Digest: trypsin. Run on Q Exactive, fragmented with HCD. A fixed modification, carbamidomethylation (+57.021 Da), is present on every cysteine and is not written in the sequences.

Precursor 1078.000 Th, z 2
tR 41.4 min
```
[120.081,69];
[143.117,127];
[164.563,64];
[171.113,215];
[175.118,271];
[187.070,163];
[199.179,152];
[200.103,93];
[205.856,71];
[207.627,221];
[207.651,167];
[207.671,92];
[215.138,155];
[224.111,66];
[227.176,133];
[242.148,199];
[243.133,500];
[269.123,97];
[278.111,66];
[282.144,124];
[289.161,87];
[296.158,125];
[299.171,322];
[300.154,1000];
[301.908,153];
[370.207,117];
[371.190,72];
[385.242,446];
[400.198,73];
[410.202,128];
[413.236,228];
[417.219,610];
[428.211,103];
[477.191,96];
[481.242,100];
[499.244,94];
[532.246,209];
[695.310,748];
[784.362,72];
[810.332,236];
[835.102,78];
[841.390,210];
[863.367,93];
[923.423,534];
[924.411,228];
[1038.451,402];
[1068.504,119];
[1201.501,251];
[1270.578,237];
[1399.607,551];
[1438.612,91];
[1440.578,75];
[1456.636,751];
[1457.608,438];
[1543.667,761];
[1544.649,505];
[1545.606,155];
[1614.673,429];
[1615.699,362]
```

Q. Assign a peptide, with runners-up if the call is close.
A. LEGLQASGPTYDLDYDQNR
Match confidence: very strong, 99%

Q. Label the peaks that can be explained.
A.
175.118,y1
289.161,y2
417.219,y3
532.246,y4
695.310,y5
810.332,y6
923.423,y7
1038.451,y8
1201.501,y9
1399.607,y11
1456.636,y12
1543.667,y13
1614.673,y14
243.133,b2
300.154,b3
413.236,b4
400.198,y3-NH3
1438.612,y12-H2O
863.367,y15-NH3++
282.144,b3-H2O
215.138,a2
385.242,a4
143.117,int. GL-CO
171.113,int. GL
187.070,int. EG
200.103,int. QA
242.148,int. LQ
299.171,int. GLQ
370.207,int. GLQA
428.211,int. EGLQ

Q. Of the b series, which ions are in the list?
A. b2, b3 and b4.